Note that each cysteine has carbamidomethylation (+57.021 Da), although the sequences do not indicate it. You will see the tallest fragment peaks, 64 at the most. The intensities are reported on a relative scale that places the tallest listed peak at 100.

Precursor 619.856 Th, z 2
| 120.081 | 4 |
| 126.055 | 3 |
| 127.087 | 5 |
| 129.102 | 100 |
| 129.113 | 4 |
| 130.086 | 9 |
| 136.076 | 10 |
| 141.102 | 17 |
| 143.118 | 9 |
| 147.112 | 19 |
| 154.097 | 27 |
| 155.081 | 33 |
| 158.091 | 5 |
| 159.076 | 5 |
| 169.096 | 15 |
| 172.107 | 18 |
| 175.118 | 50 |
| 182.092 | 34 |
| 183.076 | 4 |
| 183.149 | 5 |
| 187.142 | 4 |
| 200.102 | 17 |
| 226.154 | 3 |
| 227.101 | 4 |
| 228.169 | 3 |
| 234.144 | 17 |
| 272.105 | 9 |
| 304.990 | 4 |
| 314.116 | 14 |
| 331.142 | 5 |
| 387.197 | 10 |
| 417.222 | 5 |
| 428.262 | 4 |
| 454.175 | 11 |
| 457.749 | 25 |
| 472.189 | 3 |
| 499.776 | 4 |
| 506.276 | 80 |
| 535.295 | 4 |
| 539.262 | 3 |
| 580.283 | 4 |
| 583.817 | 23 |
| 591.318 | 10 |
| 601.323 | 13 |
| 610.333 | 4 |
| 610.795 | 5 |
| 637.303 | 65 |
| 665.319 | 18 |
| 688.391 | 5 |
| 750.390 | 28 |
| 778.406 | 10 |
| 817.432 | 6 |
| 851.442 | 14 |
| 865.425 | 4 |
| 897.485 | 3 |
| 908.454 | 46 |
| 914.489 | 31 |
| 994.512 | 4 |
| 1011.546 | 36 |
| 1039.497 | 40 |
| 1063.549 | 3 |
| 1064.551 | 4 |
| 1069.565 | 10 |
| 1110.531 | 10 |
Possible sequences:
  KVPPELNNISK (confident)
Calculated monoisotopic mass: 1237.7030 Da; Backbone bonds with an ion: 6 of 10; Protein's organism: Mus musculus; Neutral mass: 1237.697 Da; Order taken from the database: K1-V2, L6-I9
Marked peaks: 129.102 y1-H2O, 506.276 y9++, 1011.546 y9, 914.489 y8, 457.749 y8++, 147.112 y1, 665.319 internal PPELNN, 234.144 y2, 130.086 y1-NH3, 817.432 y7, 688.391 y6, 994.512 y9-NH3, 228.169 b2

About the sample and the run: Sample: Mus musculus. The sample: material: male germ cells; fraction: fraction 3. enzyme=trypsin. Acquired on Q Exactive HF with HCD.